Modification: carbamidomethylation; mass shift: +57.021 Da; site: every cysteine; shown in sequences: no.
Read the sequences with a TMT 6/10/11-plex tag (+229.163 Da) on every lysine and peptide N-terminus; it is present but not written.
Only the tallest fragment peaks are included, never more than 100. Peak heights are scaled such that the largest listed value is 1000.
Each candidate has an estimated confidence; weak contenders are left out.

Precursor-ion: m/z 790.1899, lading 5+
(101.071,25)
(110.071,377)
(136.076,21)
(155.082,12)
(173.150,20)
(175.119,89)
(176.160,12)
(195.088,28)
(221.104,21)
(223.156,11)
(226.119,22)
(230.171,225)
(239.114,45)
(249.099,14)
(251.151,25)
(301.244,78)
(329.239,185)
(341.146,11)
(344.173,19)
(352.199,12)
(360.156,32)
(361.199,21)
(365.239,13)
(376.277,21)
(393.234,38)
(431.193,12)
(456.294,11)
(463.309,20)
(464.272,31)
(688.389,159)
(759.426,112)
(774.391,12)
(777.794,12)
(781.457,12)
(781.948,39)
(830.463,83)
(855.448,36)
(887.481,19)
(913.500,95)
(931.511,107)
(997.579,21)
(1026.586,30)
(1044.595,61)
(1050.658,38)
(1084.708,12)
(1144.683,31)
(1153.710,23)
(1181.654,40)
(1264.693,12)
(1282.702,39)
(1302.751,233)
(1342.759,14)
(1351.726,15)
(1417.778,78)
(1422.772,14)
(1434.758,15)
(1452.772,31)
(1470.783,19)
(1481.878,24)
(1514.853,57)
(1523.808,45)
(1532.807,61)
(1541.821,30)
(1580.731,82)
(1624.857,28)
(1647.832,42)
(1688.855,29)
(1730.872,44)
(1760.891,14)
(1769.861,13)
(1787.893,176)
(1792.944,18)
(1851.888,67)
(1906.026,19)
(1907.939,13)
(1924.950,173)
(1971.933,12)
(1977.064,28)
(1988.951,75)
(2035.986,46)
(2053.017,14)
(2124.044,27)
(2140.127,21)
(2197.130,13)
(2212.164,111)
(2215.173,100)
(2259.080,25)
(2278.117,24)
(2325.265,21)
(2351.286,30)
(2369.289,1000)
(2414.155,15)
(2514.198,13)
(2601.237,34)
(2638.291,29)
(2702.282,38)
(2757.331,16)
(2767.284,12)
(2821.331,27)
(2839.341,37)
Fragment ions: y1 175.12, y2 361.20, y7 1144.68, y9 1302.75, y10 1417.78, y11 1532.81, y12 1647.83, y14 1851.89, y15 1988.95, y18 2259.08, b1 329.24, b4 688.39, b5 759.43, b6 830.46, b7 931.51, b8 1044.60, b9 1181.65, b10 1282.70, b12 1470.78, b13 1541.82, b14 1688.86, y2-NH3 344.17, y13-CH4SO 1730.87, y14-CH4SO 1787.89, y15-CH4SO 1924.95, y15-NH3 1971.93, y16-CH4SO 2053.02, y17-CH4SO 2124.04, y21-CH4SO 2514.20, y22-CH4SO 2601.24, y23-CH4SO 2702.28, y24-CH4SO 2839.34, b7-H2O 913.50, b8-H2O 1026.59, b10-H2O 1264.69, b11-H2O 1351.73, b12-H2O 1452.77, b13-H2O 1523.81, b14-CH4SO 1624.86, a1 301.24, int(HG) 195.09, int(HT-H2O) 221.10, int(LH-CO) 223.16, int(HT) 239.11, int(LH) 251.15, int(TLH) 352.20, int(PFD) 360.16, int(PFDA) 431.19, immonium Q 101.07, immonium H 110.07, whole tag 230.17
First choice: VPFDAATLHTSTAM(ox)AAQHGM(ox)DDDGTGQKQIWR
Probability correct: 0.99
Modified residues: oxidation on M14 and oxidation on M20 | Elemental formula: C163[13C]8H266N46[15N]2O55S2 | Calculated mass: 3945.9144 Da | Explained intensity: 60% | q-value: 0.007 | From protein: Gelsolin (GSN, P06396) | Location: 420-451 | Neutral mass: 3945.913 Da | Residues the ladder does not order: P2-D4, S11-T12, A15-Q17, G19-M20, G24-T25, G26-I30

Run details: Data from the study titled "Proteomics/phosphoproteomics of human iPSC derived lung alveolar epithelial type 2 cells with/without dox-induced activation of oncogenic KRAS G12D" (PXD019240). Origin (species): Homo sapiens. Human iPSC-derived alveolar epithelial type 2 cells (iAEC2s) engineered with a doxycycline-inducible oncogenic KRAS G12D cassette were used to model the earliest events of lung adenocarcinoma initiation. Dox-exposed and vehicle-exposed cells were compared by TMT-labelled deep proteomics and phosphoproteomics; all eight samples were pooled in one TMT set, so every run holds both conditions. The sample: strain: iPSC line with NKX2-1 GFP and SFTPC tdTomato reporters; material: iPSC-derived alveolar epithelial type 2 cells; genotype: doxycycline-inducible KRAS G12D in AAVS1; extract: whole proteome; tmt mix: doxycycline vs vehicle. The digestion used trypsin. Data were collected on Q Exactive HF-X. The peak lists were processed by MaxQuant, which moves fragments of known charge to their 1+ m/z.